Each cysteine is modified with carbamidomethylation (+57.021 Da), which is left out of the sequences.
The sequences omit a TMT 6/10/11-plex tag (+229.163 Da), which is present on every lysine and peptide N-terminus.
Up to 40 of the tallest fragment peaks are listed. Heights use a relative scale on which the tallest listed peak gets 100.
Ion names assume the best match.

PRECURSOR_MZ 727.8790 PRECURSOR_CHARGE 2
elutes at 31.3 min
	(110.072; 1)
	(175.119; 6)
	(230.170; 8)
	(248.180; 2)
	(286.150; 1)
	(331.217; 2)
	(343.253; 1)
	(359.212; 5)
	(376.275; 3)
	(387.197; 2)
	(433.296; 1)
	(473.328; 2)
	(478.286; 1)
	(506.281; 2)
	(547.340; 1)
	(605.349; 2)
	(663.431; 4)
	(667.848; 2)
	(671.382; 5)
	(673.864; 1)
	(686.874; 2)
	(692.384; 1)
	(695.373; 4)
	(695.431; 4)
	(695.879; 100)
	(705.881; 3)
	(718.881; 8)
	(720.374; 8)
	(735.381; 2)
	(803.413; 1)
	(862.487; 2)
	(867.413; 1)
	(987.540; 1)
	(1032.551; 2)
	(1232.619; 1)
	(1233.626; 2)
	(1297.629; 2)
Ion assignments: 175.12 -> y1, 230.17 -> tag ion, 286.15 -> y2-NH3, 331.22 -> a1, 359.21 -> b1, 387.20 -> y3-NH3, 478.29 -> a2, 506.28 -> b2, 605.35 -> b3, 671.38 -> y6-CH4SO, 692.38 -> a4, 695.88 -> precursor-CH4SO++, 720.37 -> b4, 735.38 -> y6, 803.41 -> b5-CH4SO, 867.41 -> b5, 987.54 -> b7-CH4SO, 1032.55 -> y9-CH4SO
Ranking:
#1 EFVDM(ox)IATQR, confident, 99%
Monoisotopic mass: 1453.7438 Da
Error: -0.2 ppm
Intensity explained: 76%
Cleavages seen: 6 of 9
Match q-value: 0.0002
Source protein: Flagellar hook protein FlgE (DQK91_02065, A0A6P1ZQF5)
Position in protein: 532-541
Species: Oceanidesulfovibrio marinus
Neutral mass: 1453.743 Da

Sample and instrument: organism=Oceanidesulfovibrio marinus. Conditions of this sample: run type: fraction series; strain: CS1; material: cells. Protease: trypsin. The instrument was Q Exactive Plus, and the fragmentation method was HCD.